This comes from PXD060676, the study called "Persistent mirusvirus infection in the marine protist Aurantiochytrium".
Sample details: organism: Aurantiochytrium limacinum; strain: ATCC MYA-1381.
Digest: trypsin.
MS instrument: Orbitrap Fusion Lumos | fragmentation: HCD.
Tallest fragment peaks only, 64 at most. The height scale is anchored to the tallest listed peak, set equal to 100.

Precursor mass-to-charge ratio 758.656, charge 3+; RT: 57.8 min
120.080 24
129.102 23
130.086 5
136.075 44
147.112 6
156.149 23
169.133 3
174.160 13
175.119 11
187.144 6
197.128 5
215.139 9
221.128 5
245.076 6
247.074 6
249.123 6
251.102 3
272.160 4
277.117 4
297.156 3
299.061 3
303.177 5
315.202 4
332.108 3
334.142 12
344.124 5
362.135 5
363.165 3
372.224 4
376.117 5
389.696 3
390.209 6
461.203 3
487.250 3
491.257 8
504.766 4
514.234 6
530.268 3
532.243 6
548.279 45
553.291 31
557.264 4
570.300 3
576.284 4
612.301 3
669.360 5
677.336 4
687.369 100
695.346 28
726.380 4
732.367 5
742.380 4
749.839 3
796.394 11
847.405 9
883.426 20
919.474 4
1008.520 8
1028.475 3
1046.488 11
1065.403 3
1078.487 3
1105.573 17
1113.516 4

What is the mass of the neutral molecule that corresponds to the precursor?
2272.946 Da. Working: subtract the proton mass 1.00728 from the m/z, then multiply by 3.

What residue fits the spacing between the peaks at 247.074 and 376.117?
A gap of 129.043 fits glutamate (E), residue mass 129.043.

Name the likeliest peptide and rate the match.
MDESTLSDEGYYSTFGTSGAR
Chance of being right: 0.99

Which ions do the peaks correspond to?
  175.119 y1
  303.177 y3
  390.209 y4
  491.257 y5
  548.279 y6
  695.346 y7
  796.394 y8
  883.426 y9
  1046.488 y10
  247.074 b2
  376.117 b3
  1065.403 b10
  530.268 y6-H2O
  677.336 y7-H2O
  389.696 y8-H2O^2
  1028.475 y10-H2O
  332.108 int. DES
  120.080 imm F
  136.075 imm Y

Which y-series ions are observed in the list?
y1, y3, y4, y5, y6, y7, y8, y9 and y10.

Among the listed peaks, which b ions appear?
b2, b3 and b10.